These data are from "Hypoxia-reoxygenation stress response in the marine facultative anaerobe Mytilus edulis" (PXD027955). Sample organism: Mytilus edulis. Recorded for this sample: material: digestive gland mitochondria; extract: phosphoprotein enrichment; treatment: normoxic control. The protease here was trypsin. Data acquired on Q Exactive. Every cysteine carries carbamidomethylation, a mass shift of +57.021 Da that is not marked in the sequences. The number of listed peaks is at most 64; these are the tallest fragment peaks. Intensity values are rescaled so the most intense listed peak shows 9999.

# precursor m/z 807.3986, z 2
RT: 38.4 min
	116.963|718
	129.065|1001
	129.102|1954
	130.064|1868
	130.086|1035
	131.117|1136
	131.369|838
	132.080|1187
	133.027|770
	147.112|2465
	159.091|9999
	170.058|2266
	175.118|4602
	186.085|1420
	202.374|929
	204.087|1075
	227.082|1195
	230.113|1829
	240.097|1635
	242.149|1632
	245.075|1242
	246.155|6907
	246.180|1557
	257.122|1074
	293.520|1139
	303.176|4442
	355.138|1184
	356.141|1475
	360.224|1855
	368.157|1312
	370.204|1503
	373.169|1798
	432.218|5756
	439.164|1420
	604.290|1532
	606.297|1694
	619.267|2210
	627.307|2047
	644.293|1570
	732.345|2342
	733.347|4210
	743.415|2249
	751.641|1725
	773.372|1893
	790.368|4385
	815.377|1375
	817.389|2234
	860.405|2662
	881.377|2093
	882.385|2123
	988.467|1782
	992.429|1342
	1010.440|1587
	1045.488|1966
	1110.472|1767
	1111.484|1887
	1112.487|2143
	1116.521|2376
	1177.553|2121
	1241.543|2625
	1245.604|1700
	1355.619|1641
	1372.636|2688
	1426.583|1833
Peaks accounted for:
ion	m/z
y1	175.118
y2	246.155
y5	619.267
y6	732.345
y7	860.405
y8	988.467
y9	1116.521
y11	1372.636
b2	242.149
b3	370.204
y11-NH3	1355.619
ID: LQQQQQQLEEDAR [almost certain, 99%]
Modified residues: none
Molecular formula: C65H108N22O26
Monoisotopic mass: 1612.7805 Da
Error: +1.3 ppm
Matched intensity: 22%
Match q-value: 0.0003
Taxon: Mytilus edulis
Residues the ladder does not order: L1-Q2, E9-D11